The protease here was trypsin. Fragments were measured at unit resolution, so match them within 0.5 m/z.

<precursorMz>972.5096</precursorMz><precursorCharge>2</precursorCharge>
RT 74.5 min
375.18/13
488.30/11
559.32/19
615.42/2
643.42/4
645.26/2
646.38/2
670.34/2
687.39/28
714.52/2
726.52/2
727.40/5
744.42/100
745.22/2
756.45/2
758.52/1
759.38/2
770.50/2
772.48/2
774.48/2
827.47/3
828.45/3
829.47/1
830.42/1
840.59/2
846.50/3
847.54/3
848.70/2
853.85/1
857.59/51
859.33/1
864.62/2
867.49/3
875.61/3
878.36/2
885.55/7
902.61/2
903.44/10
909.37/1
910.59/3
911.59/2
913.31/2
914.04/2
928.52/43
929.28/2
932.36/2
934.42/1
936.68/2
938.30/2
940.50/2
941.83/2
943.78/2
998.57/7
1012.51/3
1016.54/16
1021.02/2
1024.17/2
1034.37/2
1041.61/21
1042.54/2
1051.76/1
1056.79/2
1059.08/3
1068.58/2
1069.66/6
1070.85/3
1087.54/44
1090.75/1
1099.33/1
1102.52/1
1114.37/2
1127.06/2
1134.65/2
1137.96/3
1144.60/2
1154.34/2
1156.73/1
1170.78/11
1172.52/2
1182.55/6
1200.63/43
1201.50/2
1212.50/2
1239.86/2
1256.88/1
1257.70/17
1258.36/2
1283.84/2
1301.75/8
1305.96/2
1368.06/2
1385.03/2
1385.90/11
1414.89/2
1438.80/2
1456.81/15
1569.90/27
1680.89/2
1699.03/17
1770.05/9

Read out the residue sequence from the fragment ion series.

A neutral mass of 1943.005 Da follows from the precursor at m/z 972.5096 with charge 2+.

The y ladder begins at 19.018 (water plus a proton) and is read from the C-terminus:
y 375.18: +356.16 = a stretch that the mass alone does not identify
y 488.30: +113.12 = L/I
y 559.32: +71.02 = A
y 687.39: +128.07 = K/Q
y 744.42: +57.03 = G
y 857.59: +113.17 = L/I
y 928.52: +70.93 = A
y 1041.61: +113.09 = L/I
y 1170.78: +129.17 = E
y 1301.75: +130.97 = M
y 1414.89: +113.14 = L/I
From the last y ion up to MH+: 529.12 = a stretch that the mass alone does not identify

The b ladder begins at 1.007 (a proton) and is read from the N-terminus:
b 643.42: +642.41 = a stretch that the mass alone does not identify
b 774.48: +131.06 = M
b 903.44: +128.96 = E
b 1016.54: +113.10 = L/I
b 1087.54: +71.00 = A
b 1200.63: +113.09 = L/I
b 1257.70: +57.07 = G
b 1385.90: +128.20 = K/Q
b 1456.81: +70.91 = A
b 1569.90: +113.09 = L/I
b 1699.03: +129.13 = E
b 1770.05: +71.02 = A
From the last b ion to the whole peptide (MH+ - H2O): 155.95 = R

These steps get as far as <gap 529.12>LMELALG(K/Q)ALEAR, leaving the gaps open. Mass does not tell L from I, so L stands for either.

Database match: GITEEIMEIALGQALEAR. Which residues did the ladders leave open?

Gap 529.12 -> GITEE (529.238)
Whole peptide: calculated 1943.003 Da, measured 1943.005.

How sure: 99%
Ions assigned: 375.18 y3 | 488.30 y4 | 559.32 y5 | 643.42 b6 | 670.34 y6-17 | 687.39 y6 | 727.40 y7-17 | 744.42 y7 | 745.22 y7 isotope | 756.45 b7-18 | 772.48 y14^2 | 774.48 b7 | 857.59 y8 | 885.55 b8-18 | 903.44 b8 | 910.59 y9-18 | 928.52 y9 | 998.57 b9-18 | 1016.54 b9 | 1041.61 y10 | 1042.54 y10 isotope | 1069.66 b10-18 | 1070.85 b10-18 isotope | 1087.54 b10 | 1170.78 y11 | 1182.55 b11-18 | 1200.63 b11 | 1201.50 b11 isotope | 1257.70 b12 | 1283.84 y12-18 | 1301.75 y12 | 1385.90 b13 | 1414.89 y13 | 1438.80 b14-18 | 1456.81 b14 | 1569.90 b15 | 1699.03 b16 | 1770.05 b17